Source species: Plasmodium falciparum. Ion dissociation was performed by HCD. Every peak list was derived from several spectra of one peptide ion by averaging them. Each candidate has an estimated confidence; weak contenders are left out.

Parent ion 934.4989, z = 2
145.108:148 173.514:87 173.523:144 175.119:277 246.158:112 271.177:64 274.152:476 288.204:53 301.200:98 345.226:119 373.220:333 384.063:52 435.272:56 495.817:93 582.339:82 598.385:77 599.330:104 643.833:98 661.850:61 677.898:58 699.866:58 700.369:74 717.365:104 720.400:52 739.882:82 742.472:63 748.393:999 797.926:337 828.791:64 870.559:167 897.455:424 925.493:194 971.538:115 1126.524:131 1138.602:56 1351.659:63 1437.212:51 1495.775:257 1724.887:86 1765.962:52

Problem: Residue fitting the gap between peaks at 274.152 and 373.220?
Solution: Observed difference: 99.068. Matching residue: valine (V). Residue mass: 99.068.

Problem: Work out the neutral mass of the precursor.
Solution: That works out to 1866.983 Da: (m/z − 1.00728) × 2.

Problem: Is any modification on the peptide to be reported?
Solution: Yes, namely an iTRAQ 4-plex tag on the N-terminus and an iTRAQ 4-plex tag on K4.

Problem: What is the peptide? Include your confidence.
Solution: (itraq4)-EVPK(itraq4)NDSNNFFLR (confident)

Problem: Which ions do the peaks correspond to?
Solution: 145.108 [cleaved tag], 175.119 [y1], 246.158 [a1], 271.177 [y2-17], 274.152 [b1], 288.204 [y2], 345.226 [a2], 373.220 [b2], 435.272 [y3], 582.339 [y4], 599.330 [internal-PK(itraq4)ND], 643.833 [b9^2], 699.866 [y10^2], 700.369 [y10^2 iso1], 717.365 [b10^2], 739.882 [y11-17^2], 742.472 [b4], 748.393 [y11^2], 797.926 [y12^2], 897.455 [y7], 925.493 [p-18^2], 971.538 [b6], 1126.524 [y9], 1495.775 [y11]